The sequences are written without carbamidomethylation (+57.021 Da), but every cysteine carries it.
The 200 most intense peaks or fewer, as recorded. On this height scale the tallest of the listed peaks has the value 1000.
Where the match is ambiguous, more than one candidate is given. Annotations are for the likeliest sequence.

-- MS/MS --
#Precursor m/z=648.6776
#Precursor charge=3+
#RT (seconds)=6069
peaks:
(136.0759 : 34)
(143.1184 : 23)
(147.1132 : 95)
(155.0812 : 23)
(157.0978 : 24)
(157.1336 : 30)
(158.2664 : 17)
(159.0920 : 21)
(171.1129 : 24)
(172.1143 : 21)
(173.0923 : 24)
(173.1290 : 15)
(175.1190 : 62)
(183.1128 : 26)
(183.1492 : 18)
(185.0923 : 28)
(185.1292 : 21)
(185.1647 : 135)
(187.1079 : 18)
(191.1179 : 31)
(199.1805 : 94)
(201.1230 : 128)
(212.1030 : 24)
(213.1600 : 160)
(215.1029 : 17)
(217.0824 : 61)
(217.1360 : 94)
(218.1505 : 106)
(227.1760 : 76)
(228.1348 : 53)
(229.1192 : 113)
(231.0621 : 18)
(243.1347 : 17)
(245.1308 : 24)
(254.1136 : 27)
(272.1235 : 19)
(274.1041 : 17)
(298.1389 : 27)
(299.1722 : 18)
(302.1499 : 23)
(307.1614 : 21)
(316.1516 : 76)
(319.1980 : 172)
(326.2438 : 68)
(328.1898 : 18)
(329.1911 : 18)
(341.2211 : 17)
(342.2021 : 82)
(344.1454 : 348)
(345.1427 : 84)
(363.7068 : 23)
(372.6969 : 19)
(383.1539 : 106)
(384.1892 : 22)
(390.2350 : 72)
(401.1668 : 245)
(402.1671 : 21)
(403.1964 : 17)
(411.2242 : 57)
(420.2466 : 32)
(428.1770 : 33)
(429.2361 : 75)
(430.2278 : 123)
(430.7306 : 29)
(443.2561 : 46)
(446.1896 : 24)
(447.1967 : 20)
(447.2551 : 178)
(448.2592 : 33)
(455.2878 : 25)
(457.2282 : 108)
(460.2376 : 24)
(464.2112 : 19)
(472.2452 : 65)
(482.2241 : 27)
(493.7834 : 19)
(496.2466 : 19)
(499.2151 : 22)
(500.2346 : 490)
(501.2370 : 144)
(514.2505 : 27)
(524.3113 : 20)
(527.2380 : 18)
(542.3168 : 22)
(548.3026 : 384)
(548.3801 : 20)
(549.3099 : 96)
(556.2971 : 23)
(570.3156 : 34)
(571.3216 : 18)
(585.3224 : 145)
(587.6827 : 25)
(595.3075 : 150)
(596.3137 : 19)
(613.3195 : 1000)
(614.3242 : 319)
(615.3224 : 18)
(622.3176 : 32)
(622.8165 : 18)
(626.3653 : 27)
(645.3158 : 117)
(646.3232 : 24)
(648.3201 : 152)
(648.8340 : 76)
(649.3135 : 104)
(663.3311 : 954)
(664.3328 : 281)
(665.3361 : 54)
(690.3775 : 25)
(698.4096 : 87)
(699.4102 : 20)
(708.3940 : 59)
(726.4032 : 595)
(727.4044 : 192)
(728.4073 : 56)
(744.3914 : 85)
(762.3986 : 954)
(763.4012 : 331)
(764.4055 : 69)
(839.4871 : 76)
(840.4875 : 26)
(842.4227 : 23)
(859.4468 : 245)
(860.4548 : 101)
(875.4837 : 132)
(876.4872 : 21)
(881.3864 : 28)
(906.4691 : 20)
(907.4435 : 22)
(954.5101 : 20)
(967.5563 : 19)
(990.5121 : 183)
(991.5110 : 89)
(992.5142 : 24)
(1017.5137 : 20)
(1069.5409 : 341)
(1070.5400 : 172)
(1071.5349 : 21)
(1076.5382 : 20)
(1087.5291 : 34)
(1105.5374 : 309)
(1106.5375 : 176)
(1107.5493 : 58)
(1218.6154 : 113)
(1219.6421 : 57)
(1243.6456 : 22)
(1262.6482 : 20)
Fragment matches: 147.1132 [y1 +K], 218.1505 [y2 +A], 319.1980 [y3 +T], 390.2350 [y4 +A], 447.2551 [y5 +G], 548.3026 [y6 +T], 663.3311 [y7 +D], 762.3986 [y8 +V], 875.4837 [y9 +L], 990.5121 [y10 +D], 1105.5374 [y11 +D], 1218.6154 [y12 +I], 185.0923 [b2 +PS], 272.1235 [b3 +S], 401.1668 [b4 +E], 500.2346 [b5 +V], 613.3195 [b6 +L], 726.4032 [b7 +I], 839.4871 [b8 +I], 954.5101 [b9 +D], 1069.5409 [b10 +D], 201.1230 [y2-17], 187.1079 [y4-17^2], 430.2278 [y5-17], 645.3158 [y7-18], 744.3914 [y8-18], 372.6969 [y8-18^2], 429.2361 [y9-18^2], 1087.5291 [y11-18], 254.1136 [b3-18], 383.1539 [b4-18], 482.2241 [b5-18], 595.3075 [b6-18], 708.3940 [b7-18], 157.0978 [a2], 585.3224 [a6], 698.4096 [a7], 155.0812 [int(AT-18)], 173.0923 [int(AT)], 185.1647 [int(VL-28)], 199.1805 [int(LI-28)], 213.1600 [int(VL)], 215.1029 [int(VD)], 217.0824 [int(SE)], 227.1760 [int(LI)], 229.1192 [int(EV)], 231.0621 [int(DD)], 274.1041 [int(DTG)], 298.1389 [int(SEV-18)], 316.1516 [int(SEV)], 326.2438 [int(VLI)], 342.2021 [int(EVL)], 344.1454 [int(IDD)], 345.1427 [int(DTGA)], 455.2878 [int(EVLI)], 457.2282 [int(IIDD)], 402.1671 [b4 M+1], 448.2592 [y5 M+1], 501.2370 [b5 M+1], 549.3099 [y6 M+1], 596.3137 [b6-18 M+1], 614.3242 [b6 M+1], 615.3224 [b6 M+2], 646.3232 [y7-18 M+1], 664.3328 [y7 M+1], 665.3361 [y7 M+2], 699.4102 [a7 M+1], 727.4044 [b7 M+1], 728.4073 [b7 M+2], 763.4012 [y8 M+1], 764.4055 [y8 M+2], 840.4875 [b8 M+1], 876.4872 [y9 M+1], 991.5110 [y10 M+1], 992.5142 [y10 M+2], 1070.5400 [b10 M+1], 1071.5349 [b10 M+2], 1106.5375 [y11 M+1], 1107.5493 [y11 M+2]
Peptide call: PSSEVLIIDDLVDTGATAK
Conf.: 99%
Formula: C84H142N20O32; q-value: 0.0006; Protein: Xanthine-guanine phosphoribosyltransferase (gpt, A0A3G8M0B4); Location: 89-107; Stretches of unproven order: P1-S2

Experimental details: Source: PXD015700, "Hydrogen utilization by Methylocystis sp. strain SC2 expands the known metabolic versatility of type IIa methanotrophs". The sample was taken from Methylocystis hydrogenophila. Experimental condition: strain: SC2; material: cells. The proteins had been digested by trypsin. The peptides were measured on Q Exactive.